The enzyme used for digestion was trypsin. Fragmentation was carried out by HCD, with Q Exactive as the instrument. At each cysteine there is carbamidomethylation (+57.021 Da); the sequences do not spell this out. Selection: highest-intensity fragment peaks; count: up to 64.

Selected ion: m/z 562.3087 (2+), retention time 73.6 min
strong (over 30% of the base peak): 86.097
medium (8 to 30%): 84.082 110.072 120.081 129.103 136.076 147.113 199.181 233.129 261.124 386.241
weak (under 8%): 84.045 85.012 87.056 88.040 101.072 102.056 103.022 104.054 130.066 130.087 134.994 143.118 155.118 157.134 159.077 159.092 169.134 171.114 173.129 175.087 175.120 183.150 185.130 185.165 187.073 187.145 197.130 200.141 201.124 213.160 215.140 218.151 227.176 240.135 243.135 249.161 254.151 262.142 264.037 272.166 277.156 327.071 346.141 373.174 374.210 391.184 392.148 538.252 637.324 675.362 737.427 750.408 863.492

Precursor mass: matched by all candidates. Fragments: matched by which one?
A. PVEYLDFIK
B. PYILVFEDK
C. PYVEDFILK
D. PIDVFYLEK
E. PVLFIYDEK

Result: B, PYILVFEDK. Number of matched b and y ions: 2 for A, 9 for B, 3 for C, 1 for D and 3 for E.

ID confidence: 99%
Ions assigned: {"y1": 147.113, "y2": 262.142, "y3": 391.184, "y4": 538.252, "y5": 637.324, "y6": 750.408, "y7": 863.492, "b2": 261.124, "b3": 374.210, "y1-H2O": 129.103, "y1-NH3": 130.087, "y3-H2O": 373.174, "a2": 233.129, "LV-CO internal": 185.165, "IL-CO internal": 199.181, "LV internal": 213.160, "IL internal": 227.176, "YI-CO internal": 249.161, "YI internal": 277.156, "FED internal": 392.148, "Imm-E-H2O": 84.045, "Imm-K-NH3": 84.082, "Imm-L/I": 86.097, "Imm-D": 88.040, "Imm-E": 102.056, "Imm-F": 120.081, "Imm-Y": 136.076}